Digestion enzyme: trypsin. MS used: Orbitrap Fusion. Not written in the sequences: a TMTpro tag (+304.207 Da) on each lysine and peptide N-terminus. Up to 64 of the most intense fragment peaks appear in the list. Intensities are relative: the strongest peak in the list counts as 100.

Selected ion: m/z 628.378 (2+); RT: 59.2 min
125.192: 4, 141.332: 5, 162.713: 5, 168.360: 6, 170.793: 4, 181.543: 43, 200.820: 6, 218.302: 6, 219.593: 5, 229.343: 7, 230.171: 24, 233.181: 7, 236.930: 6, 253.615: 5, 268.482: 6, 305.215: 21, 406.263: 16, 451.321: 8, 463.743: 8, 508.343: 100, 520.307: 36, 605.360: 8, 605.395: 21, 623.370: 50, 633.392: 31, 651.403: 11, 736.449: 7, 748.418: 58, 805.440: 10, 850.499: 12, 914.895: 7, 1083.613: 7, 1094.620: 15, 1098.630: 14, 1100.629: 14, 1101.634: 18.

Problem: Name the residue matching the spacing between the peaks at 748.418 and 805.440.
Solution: The gap equals 57.022 and corresponds to glycine (G), which has a residue mass of 57.021.

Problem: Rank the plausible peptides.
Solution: TLGGN[Deamidated]GK [very likely]

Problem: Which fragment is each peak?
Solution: 305.215 = tag ion, 406.263 = b1, 451.321 = y1, 508.343 = y2, 605.360 = y3-H2O, 605.395 = a4, 623.370 = y3, 633.392 = b4, 748.418 = b5, 805.440 = b6, 850.499 = y6

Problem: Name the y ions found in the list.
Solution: y1, y2, y3 and y6.

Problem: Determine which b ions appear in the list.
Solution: b1, b4, b5 and b6.